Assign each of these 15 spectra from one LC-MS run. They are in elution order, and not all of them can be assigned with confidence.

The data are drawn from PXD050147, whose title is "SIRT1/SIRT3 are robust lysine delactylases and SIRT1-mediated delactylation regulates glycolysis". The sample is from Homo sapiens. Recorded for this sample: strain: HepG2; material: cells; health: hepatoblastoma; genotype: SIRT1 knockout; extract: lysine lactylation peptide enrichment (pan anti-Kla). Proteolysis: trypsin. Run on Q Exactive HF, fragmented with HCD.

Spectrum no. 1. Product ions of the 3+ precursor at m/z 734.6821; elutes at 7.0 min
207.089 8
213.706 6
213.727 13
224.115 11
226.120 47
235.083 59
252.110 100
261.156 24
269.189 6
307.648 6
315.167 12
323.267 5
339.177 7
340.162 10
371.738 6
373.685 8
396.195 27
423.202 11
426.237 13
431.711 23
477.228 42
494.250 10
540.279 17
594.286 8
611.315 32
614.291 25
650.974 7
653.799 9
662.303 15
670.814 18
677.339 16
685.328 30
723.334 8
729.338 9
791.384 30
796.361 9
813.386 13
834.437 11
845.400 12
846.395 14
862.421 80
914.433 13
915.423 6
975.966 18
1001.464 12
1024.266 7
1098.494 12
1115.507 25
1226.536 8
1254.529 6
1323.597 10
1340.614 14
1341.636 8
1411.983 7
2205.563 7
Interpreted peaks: 261.156 = y2 | 614.291 = y5 | 307.648 = y5++ | 685.328 = y6 | 813.386 = y7 | 914.433 = y8 | 1001.464 = y9 | 1115.507 = y10 | 1340.614 = y12 | 670.814 = y12++ | 975.966 = y17++ | 252.110 = b2 | 477.228 = b4 | 677.339 = b5 | 339.177 = b5++ | 791.384 = b6 | 396.195 = b6++ | 862.421 = b7 | 431.711 = b7++ | 796.361 = y7-NH3 | 1098.494 = y10-NH3 | 1226.536 = y11-NH3 | 1323.597 = y12-NH3 | 662.303 = y12-NH3++ | 235.083 = b2-NH3 | 845.400 = b7-NH3 | 423.202 = b7-NH3++ | 224.115 = a2 | 226.120 = internal PQ | 315.167 = internal K(lac)N | 340.162 = internal PQN | 426.237 = internal PQK(lac) | 540.279 = internal PQK(lac)N | 611.315 = internal PQK(lac)NA
Leading candidate: NHPQK(lac)NAPQNSTQAHSENK
Chance of being right: 0.90
Modified residues: lactylation on K5; Molecular formula: C89H140N32O34; Theoretical neutral mass: 2201.0210 Da; Explained intensity: 83%

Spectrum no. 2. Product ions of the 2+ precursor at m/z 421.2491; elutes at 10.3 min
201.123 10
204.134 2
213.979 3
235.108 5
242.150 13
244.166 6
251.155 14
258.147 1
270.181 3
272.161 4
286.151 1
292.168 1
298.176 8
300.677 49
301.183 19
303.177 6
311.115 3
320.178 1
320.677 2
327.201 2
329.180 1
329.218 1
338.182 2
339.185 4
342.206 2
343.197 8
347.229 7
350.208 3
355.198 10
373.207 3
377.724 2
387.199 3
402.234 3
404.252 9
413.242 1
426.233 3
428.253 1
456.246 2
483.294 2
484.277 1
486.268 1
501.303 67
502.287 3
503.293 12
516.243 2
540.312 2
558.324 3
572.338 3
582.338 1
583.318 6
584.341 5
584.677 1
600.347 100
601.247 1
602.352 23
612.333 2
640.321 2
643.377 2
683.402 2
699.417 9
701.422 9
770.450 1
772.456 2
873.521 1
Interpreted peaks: 303.177 = y2 | 503.293 = y3 | 600.347 = y4 | 300.677 = y4++ | 699.417 = y5 | 350.208 = y5++ | 770.450 = y6 | 242.150 = b3 | 286.151 = y2-NH3 | 486.268 = y3-NH3 | 582.338 = y4-H2O | 583.318 = y4-NH3 | 270.181 = internal PK(lac)-CO | 298.176 = internal PK(lac) | 329.180 = internal K(lac)Q | 426.233 = internal PK(lac)Q
Leading candidate: AAVPK(lac)QR
Chance of being right: 0.90
Modified residues: lactylation on K5; Molecular formula: C36H64N12O11; Theoretical neutral mass: 840.4818 Da; Explained intensity: 45%

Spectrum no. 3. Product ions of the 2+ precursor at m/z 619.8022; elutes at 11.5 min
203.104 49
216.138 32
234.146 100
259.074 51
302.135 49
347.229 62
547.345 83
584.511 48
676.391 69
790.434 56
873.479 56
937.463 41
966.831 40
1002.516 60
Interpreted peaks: 234.146 = y2 | 347.229 = y3 | 547.345 = y4 | 676.391 = y5 | 790.434 = y6 | 937.463 = y7 | 302.135 = b3 | 216.138 = y2-H2O | 1002.516 = y8-CH4SO
Leading candidate: TAEM(ox)NEK(lac)LSK
Chance of being right: 0.75

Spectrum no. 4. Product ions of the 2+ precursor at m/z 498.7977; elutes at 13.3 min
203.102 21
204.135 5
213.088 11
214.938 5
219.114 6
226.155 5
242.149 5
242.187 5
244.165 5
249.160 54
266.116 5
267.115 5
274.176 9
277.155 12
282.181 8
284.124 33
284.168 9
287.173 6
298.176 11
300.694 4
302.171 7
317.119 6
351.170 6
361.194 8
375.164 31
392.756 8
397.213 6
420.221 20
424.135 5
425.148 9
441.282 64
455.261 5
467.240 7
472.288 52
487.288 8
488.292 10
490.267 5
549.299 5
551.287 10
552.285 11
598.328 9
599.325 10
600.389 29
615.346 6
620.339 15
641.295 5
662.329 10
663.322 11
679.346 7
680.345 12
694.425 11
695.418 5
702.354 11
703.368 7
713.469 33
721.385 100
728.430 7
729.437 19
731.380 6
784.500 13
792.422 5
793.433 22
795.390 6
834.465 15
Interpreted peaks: 472.288 = y3 | 600.389 = y4 | 300.694 = y4++ | 713.469 = y5 | 784.500 = y6 | 392.756 = y6++ | 441.282 = y7++ | 213.088 = b2 | 284.124 = b3 | 397.213 = b4 | 455.261 = y3-NH3 | 266.116 = b3-H2O | 282.181 = internal PAL
Leading candidate: DPALKPK(lac)R
Chance of being right: 0.90
Modified residues: lactylation on K7; Molecular formula: C44H77N13O13; Theoretical neutral mass: 995.5764 Da; Explained intensity: 31%

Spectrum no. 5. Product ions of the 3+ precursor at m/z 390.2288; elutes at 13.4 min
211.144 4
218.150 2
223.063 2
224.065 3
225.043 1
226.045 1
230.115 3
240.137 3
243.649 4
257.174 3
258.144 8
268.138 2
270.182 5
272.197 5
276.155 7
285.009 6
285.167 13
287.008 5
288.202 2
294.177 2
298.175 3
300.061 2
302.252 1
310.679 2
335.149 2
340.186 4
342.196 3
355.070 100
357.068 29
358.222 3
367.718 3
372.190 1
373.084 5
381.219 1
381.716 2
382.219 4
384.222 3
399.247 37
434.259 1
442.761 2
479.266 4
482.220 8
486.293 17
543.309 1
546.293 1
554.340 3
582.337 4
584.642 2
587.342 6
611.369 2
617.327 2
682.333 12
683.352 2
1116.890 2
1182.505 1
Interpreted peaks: 276.155 = y2 | 486.293 = y4 | 243.649 = y4++ | 587.342 = y5 | 294.177 = y5++ | 442.761 = y7++ | 285.167 = b2 | 382.219 = b3 | 582.337 = b4 | 342.196 = b5++ | 258.144 = y2-H2O | 268.138 = b2-NH3 | 381.716 = b6-H2O++ | 257.174 = a2 | 554.340 = a4 | 384.222 = precursor-H2O+++ | 340.186 = internal PLE
Leading candidate: RQPK(lac)TPLEK
Chance of being right: 0.75

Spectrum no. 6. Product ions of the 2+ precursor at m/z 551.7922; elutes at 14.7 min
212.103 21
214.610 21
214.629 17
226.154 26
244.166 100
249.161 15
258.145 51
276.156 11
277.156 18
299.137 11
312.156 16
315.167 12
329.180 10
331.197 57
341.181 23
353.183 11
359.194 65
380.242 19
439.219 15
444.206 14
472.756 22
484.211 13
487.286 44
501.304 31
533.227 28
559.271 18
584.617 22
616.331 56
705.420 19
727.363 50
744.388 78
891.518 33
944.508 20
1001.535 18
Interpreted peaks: 244.166 = y2 | 331.197 = y3 | 501.304 = y5 | 616.331 = y6 | 744.388 = y7 | 944.508 = y8 | 472.756 = y8++ | 1001.535 = y9 | 359.194 = b3 | 226.154 = y2-H2O | 727.363 = y7-NH3 | 341.181 = b3-H2O | 258.145 = internal GK(lac) | 329.180 = internal K(lac)Q | 444.206 = internal K(lac)QD
Leading candidate: TGK(lac)QDGLSPK
Chance of being right: 0.90
Modified residues: lactylation on K3; Molecular formula: C46H79N13O18; Theoretical neutral mass: 1101.5666 Da; Explained intensity: 63%

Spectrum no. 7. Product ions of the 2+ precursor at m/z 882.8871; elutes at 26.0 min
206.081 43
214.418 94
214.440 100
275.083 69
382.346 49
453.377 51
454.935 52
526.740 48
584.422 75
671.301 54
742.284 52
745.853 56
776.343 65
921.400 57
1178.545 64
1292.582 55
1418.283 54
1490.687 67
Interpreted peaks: 1178.545 = y10 | 1292.582 = y11 | 1490.687 = y13 | 745.853 = y13++ | 275.083 = b2
Leading candidate: NC(cam)PTNGDK(lac)NFESGPR
Chance of being right: 0.25

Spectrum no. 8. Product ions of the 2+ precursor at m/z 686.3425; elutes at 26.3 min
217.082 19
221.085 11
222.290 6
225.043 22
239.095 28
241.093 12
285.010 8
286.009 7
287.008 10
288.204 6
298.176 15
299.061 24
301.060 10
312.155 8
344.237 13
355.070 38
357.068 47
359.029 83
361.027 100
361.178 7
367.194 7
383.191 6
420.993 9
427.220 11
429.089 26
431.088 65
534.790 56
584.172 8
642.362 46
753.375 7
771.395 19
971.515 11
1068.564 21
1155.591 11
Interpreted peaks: 288.204 = y2 | 642.362 = y5 | 771.395 = y6 | 971.515 = y7 | 1068.564 = y8 | 534.790 = y8++ | 1155.591 = y9 | 217.082 = b2 | 753.375 = y6-H2O | 427.220 = internal PK(lac)E
Leading candidate: SESPK(lac)EPEQLR
Chance of being right: 0.75

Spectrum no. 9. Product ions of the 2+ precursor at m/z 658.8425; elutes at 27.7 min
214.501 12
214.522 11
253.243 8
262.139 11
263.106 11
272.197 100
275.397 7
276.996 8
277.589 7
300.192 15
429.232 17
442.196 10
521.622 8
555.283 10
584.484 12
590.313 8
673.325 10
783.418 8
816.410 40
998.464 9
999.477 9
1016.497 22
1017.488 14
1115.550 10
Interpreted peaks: 262.139 = y2 | 590.313 = y5 | 816.410 = y7 | 1016.497 = y9 | 1115.550 = y10 | 300.192 = b2 | 429.232 = b3 | 998.464 = y9-H2O | 999.477 = y9-NH3 | 272.197 = a2
Leading candidate: K(lac)VEAPETNIDK isolated at M+1
Chance of being right: 0.90
Modified residues: lactylation on K1; Molecular formula: C56H94N14O22; Theoretical neutral mass: 1314.6667 Da; Explained intensity: 64%

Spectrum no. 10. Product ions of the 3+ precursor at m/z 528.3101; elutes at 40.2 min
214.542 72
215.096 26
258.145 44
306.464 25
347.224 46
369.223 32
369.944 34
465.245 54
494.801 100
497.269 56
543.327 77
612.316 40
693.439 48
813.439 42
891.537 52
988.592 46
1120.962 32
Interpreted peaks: 369.223 = y3 | 693.439 = y6 | 347.224 = y6++ | 891.537 = y8 | 988.592 = y9 | 494.801 = y9++ | 543.327 = y10++ | 258.145 = b2 | 497.269 = b5
Leading candidate: K(lac)GPAAPPPTPVKPPR isolated at M+1
Chance of being right: 0.40

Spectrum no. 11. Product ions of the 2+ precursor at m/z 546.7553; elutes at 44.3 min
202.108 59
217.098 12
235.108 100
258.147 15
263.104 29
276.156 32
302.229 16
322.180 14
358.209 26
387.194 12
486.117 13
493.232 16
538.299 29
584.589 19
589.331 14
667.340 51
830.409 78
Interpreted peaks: 538.299 = y3 | 667.340 = y4 | 830.409 = y5 | 263.104 = b2 | 235.108 = a2 | 493.232 = internal YEK(lac)
Leading candidate: DFYEK(lac)YR
Chance of being right: 0.90
Modified residues: lactylation on K5; Molecular formula: C51H69N11O16; Theoretical neutral mass: 1091.4924 Da; Explained intensity: 56%

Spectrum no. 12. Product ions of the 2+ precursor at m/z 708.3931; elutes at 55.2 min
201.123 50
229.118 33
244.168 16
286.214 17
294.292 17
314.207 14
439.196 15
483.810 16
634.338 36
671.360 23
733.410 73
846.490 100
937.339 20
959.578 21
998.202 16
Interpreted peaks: 634.338 = y5 | 733.410 = y6 | 846.490 = y7 | 959.578 = y8 | 229.118 = b2 | 439.196 = b4-H2O | 201.123 = a2
Leading candidate: VENNLIVDK(lac)ATK
Chance of being right: 0.40

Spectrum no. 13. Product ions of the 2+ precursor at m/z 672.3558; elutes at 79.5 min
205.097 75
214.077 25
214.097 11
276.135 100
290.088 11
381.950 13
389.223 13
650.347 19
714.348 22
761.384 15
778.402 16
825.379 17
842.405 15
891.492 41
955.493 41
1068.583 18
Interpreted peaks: 714.348 = y5 | 842.405 = y6 | 955.493 = y7 | 1068.583 = y8 | 205.097 = b2 | 276.135 = b3 | 389.223 = b4 | 650.347 = y5-CH4SO | 825.379 = y6-NH3 | 891.492 = y7-CH4SO
Leading candidate: GFALLQK(lac)M(ox)GYK
Chance of being right: 0.80

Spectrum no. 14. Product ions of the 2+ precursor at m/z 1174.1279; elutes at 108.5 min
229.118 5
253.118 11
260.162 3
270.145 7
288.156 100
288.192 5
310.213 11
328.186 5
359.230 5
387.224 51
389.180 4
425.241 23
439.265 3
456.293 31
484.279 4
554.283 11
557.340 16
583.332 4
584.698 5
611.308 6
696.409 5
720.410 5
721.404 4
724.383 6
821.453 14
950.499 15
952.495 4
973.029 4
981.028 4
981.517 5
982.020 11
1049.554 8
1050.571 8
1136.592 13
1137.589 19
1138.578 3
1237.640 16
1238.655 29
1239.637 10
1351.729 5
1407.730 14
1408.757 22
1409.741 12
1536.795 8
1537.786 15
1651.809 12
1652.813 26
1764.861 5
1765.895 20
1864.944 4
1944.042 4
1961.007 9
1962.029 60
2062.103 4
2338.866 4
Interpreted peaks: 456.293 = y4 | 557.340 = y5 | 720.410 = y6 | 821.453 = y7 | 950.499 = y8 | 1049.554 = y9 | 1136.592 = y10 | 1237.640 = y11 | 1407.730 = y13 | 1536.795 = y14 | 1651.809 = y15 | 1961.007 = y18 | 981.028 = y18++ | 288.156 = b2 | 387.224 = b3 | 484.279 = b4 | 439.265 = y4-NH3 | 270.145 = b2-H2O | 260.162 = a2 | 359.230 = a3 | 229.118 = internal LD | 310.213 = internal PVL | 328.186 = internal VLD | 425.241 = internal PVLD | 554.283 = internal PVLDE | 611.308 = internal PVLDEG | 1537.786 = y14 13C
Leading candidate: SK(lac)VPVLDEGLTSVETYTPAIR
Chance of being right: 0.75

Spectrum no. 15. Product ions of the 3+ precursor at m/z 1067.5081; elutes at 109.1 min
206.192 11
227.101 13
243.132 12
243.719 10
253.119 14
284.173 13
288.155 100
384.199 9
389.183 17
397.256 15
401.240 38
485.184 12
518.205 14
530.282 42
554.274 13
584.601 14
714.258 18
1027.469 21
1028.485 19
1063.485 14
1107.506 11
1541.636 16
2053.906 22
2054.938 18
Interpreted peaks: 284.173 = y2 | 397.256 = y3 | 1027.469 = y17++ | 288.155 = b2 | 401.240 = b3 | 530.282 = b4 | 227.101 = internal PE | 243.132 = internal IE | 485.184 = internal PEEE | 714.258 = internal PEEEND
Leading candidate: SK(lac)IEVSTEEAPEEENDFFNSFTTVLHK isolated at M+1
Chance of being right: 0.35